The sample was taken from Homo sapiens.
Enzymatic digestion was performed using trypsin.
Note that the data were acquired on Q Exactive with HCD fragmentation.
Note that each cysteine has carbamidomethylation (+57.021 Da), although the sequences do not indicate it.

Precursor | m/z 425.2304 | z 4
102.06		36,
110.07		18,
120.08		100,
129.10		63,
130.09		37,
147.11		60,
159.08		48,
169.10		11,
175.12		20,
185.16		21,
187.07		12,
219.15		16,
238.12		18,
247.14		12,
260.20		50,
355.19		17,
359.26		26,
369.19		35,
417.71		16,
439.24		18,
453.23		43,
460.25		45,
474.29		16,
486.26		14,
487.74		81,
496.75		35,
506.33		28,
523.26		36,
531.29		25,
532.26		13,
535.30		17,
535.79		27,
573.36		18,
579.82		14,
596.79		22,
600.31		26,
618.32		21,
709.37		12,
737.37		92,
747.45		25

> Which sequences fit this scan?
SRVQEHPASAEFVLK
P(correct): 0.99

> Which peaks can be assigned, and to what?
120.08 F immonium | 737.37 b6 | 487.74 b9-H2O 2+ | 129.10 y1-H2O | 147.11 y1 | 260.20 y2 | 159.08 int AS | 453.23 b8 2+ | 130.09 y1-NH3 | 102.06 E immonium | 523.26 b10-H2O 2+ | 496.75 b9 2+ | 369.19 b6 2+ | 506.33 y4 | 359.26 y3 | 600.31 b5 | 596.79 b11 2+ | 110.07 H immonium | 417.71 b7 2+ | 219.15 int FV-CO | 532.26 b10 2+ | 247.14 int FV | 709.37 a6 | 169.10 int PA